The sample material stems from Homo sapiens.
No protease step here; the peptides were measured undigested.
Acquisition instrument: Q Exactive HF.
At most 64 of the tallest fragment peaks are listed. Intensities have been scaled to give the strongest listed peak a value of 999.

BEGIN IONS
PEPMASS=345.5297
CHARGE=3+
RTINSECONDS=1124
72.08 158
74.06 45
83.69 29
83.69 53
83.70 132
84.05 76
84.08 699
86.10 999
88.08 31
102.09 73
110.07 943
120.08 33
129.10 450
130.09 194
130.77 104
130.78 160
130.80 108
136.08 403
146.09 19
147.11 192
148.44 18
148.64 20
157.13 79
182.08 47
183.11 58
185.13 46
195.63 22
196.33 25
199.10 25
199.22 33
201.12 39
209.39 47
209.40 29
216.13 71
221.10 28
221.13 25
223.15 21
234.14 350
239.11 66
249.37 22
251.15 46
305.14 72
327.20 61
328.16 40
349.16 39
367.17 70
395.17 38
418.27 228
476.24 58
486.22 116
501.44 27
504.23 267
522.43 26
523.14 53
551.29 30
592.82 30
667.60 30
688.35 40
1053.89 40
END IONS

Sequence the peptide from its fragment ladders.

The neutral mass of the precursor (m/z 345.5297, 3+) is 1033.567 Da.

y ions in order from the C-terminus, measured from water plus a proton (19.018):
y1 147.11: +128.09 = K
y2 234.14: +87.03 = S
y4 418.27: +184.13 = a mass that would fit A + L/I
What remains between the final y ion and the whole peptide (MH+)? 616.30 = a gap, left open

b ions: N-terminus first, starting mass one proton (1.007):
b2 239.11: +238.10 = a mass that would fit H + T
b3 367.17: +128.06 = Q
b4 504.23: +137.06 = H
b6 688.35: +184.12 = a mass that would fit A + L/I
(MH+ - H2O) less the final b ion: 328.21 = a gap, left open

Between the cleavages of b 504.23 and y 418.27, by the precursor mass: 113.08 = L/I
Between the cleavages of b 688.35 and y 418.27, by the precursor mass: 71.04 = A
Between the cleavages of b 688.35 and y 234.14, by the precursor mass: 113.09 = L/I

That gives [gap 238.10]QHLALSK; these steps do not settle the rest. Mass does not tell L from I, so L stands for either.

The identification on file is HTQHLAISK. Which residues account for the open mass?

Gap 238.10 -> HT (238.107)
Calculated mass 1033.567 Da; observed 1033.567 Da.

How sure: 0.99
What each peak is: 74.06 = y1^2+, 84.05 = imm. Q-NH3, 84.08 = imm. K-NH3, 86.10 = imm. L/I, 110.07 = imm. H, 129.10 = y1-H2O, 130.09 = y1-NH3, 147.11 = y1, 157.13 = int LA-CO, 185.13 = int LA, 201.12 = y4-NH3^2+, 216.13 = y2-H2O, 221.10 = b2-H2O, 223.15 = int HL-CO, 234.14 = y2, 239.11 = b2, 251.15 = int HL, 349.16 = b3-H2O, 367.17 = b3, 418.27 = y4, 476.24 = a4, 486.22 = b4-H2O, 504.23 = b4, 688.35 = b6